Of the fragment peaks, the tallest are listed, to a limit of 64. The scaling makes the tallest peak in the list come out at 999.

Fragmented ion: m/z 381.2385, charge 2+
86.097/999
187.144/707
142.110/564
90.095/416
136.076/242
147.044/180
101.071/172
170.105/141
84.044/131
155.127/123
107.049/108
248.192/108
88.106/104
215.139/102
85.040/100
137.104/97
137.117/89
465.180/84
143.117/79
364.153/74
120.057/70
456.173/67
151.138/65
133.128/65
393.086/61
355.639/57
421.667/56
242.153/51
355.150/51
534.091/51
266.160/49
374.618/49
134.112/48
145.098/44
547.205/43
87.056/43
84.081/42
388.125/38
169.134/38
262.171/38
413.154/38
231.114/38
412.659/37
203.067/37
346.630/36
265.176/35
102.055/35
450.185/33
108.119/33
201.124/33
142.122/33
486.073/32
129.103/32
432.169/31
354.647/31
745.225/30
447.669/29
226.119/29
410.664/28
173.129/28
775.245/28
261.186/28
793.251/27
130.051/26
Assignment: unknown
Precursor neutral mass: 760.462 Da

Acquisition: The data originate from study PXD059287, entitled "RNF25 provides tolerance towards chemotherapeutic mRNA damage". In terms of species, the sample is from Homo sapiens. The sample: strain: HAP1; material: cells; dose: 5 µM; time: 4 hours; extract: diGly (ubiquitin remnant) peptide enrichment. Proteins were cut into peptides with trypsin. Instrument used: Q Exactive Plus. Fragmentation used: HCD.